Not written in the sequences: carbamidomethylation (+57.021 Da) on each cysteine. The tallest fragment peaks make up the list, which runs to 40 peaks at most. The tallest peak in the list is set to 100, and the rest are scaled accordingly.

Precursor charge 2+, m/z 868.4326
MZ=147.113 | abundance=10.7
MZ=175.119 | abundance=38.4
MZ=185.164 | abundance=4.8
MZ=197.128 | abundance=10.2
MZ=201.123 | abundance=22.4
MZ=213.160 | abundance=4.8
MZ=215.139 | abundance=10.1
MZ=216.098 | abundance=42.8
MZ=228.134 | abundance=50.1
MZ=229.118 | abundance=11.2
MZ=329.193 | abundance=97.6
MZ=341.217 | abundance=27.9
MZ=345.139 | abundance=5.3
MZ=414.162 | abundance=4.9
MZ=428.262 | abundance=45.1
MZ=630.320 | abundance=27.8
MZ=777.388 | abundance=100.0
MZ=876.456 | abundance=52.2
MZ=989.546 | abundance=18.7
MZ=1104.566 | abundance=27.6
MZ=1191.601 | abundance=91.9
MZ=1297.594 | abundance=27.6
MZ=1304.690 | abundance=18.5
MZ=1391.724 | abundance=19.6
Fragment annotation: y1+ +R = 175.119, y3+ +PG = 329.193, y4+ +V = 428.262, y6+ +SD = 630.320, y7+ +F = 777.388, y8+ +V = 876.456, y9+ +L = 989.546, y10+ +D = 1104.566, y11+ +S = 1191.601, y12+ +L = 1304.690, y13+ +S = 1391.724, b2+ +TN = 216.098, b3+ +E = 345.139, b4-H2O+ = 414.162, int(LV-CO) = 185.164, int(VP) = 197.128, int(SL) = 201.123, int(LV) = 213.160, int(DL) = 229.118
Assignment: TNESLSDLVFSDVPGR
Confidence in the match: 0.99
Modifications: none; Molecular formula: C74H118N20O28; Calculated mass: 1734.8424 Da

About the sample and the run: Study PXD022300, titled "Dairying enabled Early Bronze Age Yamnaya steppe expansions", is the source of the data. Peptides were produced with trypsin as the protease. Instrument used: Q Exactive HF.